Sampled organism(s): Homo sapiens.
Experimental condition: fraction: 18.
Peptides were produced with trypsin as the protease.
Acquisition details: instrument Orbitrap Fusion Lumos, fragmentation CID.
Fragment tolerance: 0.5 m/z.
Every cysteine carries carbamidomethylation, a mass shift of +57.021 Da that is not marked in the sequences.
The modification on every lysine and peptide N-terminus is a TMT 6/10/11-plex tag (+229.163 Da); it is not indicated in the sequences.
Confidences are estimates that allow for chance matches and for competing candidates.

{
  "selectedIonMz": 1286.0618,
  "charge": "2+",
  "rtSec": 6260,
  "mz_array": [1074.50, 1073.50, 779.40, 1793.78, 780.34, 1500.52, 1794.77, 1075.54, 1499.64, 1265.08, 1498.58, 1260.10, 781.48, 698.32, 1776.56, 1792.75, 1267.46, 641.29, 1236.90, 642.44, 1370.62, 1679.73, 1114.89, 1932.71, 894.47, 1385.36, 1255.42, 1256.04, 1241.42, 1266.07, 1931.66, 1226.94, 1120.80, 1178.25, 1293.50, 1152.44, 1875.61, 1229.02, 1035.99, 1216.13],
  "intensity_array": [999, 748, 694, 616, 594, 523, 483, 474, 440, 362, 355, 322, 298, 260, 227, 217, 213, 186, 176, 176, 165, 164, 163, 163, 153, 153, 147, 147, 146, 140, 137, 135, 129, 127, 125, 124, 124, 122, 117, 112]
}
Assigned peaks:
| m/z | ion |
|---|---|
| 641.29 | b3 |
| 698.32 | b4 |
| 779.40 | y6 |
| 894.47 | y7 |
| 1073.50 | b7 |
| 1120.80 | y18^2 |
| 1498.58 | y12 |
| 1776.56 | y14 |
| 1792.75 | b13 |
Proposed sequence: TYFGPYDETTCIDWTDDSR
Confidence: probable
PTMs: only the fixed ones | Chemical formula: C110[13C]4H160N25[15N]O40S | Share of listed intensity explained: 27% | From protein: Periodic tryptophan protein 2 homolog (PWP2, Q15269) | Location: 139-157 | Protein's organism: Homo sapiens | Precursor neutral mass: 2570.109 Da